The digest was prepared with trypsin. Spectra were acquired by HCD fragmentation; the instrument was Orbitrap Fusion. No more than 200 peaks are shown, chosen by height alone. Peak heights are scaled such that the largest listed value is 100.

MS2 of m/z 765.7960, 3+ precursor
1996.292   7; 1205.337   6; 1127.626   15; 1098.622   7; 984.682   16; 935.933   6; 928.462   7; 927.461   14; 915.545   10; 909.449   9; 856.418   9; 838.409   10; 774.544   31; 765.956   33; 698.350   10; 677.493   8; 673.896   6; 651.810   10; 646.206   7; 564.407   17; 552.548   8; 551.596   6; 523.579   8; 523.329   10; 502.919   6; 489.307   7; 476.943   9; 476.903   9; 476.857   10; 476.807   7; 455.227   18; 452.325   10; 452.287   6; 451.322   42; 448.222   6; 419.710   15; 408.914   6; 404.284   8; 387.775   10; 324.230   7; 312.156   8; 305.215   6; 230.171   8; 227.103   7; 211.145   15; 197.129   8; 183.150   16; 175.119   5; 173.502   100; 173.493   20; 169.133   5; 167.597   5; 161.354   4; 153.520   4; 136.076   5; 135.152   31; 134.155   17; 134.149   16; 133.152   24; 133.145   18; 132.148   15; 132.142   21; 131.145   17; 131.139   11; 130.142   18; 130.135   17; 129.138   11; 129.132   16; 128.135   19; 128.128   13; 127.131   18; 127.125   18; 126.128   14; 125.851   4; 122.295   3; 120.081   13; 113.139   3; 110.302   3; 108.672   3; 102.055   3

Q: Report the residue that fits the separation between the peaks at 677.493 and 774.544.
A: They sit 97.051 apart, and that matches proline (P) (residue mass 97.053).

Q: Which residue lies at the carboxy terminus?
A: Lysine (K).

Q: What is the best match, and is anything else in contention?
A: (tmtpro)-FMDASALTGIPLPLIK(tmtpro) (0.99)

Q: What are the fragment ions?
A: imm F = 120.081, tag reporter = 126.128, tag reporter = 127.125, tag reporter = 127.131, tag reporter = 128.128, tag reporter = 128.135, tag reporter = 129.132, tag reporter = 129.138, tag reporter = 130.135, tag reporter = 130.142, tag reporter = 131.139, tag reporter = 131.145, tag reporter = 132.142, tag reporter = 132.148, tag reporter = 133.145, tag reporter = 133.152, tag reporter = 134.149, tag reporter = 134.155, tag reporter = 135.152, tag ion = 305.215, int(IPL) = 324.230, y4^2 = 387.775, y1 = 451.322, b1 = 452.287, y1 13C = 452.325, y2 = 564.407, y3 = 677.493, b3 = 698.350, y4 = 774.544, b5-18 = 838.409, b5 = 856.418, b6-18 = 909.449, b6 = 927.461, b6 13C = 928.462, y6 = 984.682

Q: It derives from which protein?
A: Cyclin-dependent kinase 2 (Cdk2, P97377), residues 90 to 105.

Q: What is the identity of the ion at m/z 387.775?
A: m/z 387.775: y4^2, the last 4 residues (PLIK), charge 2+.

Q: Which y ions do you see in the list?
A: y1, y2, y3, y4 and y6.